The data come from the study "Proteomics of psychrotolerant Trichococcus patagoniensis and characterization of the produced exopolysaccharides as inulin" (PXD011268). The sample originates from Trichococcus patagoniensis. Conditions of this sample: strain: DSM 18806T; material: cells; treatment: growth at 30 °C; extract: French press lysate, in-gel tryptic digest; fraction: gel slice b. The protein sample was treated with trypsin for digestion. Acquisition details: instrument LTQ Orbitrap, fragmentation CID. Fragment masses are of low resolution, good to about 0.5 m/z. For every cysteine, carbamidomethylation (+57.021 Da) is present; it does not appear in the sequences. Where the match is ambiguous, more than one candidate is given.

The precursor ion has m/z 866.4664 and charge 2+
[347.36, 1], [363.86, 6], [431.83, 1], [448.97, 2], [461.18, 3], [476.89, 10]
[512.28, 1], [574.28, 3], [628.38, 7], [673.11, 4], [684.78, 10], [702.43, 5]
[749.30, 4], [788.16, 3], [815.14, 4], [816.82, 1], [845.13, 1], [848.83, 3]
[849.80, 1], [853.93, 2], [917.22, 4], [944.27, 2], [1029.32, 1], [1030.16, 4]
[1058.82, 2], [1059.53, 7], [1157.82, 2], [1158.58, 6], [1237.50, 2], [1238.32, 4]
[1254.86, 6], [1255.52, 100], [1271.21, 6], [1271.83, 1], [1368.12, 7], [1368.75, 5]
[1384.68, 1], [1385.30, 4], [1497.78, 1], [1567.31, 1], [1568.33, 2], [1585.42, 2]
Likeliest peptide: AYELPVDEIQLNSIK
Probability correct: 99%
Competing matches: none
Precursor mass error: +5.3 ppm | Intensity explained: 78% | Cleavages seen: 10 of 14 | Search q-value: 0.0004 | From protein: Carbamoyl phosphate synthase small chain (carA, A0A2T5IN89) | Position in protein: 148-162 | Neutral mass: 1730.918 Da | Order not fixed by the main ion series: A1-Y2, P5-V6, Q10-L11, S13-I14
Ions assigned:
ion	m/z
y11	1255.52
b4	476.89
y12 2+	684.78
y11 2+	628.38
y9	1059.53
b3	363.86
y12	1368.75
y6	702.43
y11-NH3	1238.32
b12	1385.30
b8	917.22
b6	673.11
y7	815.14
y13 2+	749.30
b9	1030.16
y4	461.18
b7	788.16
b14	1585.42
y11-H2O	1237.50
y8	944.27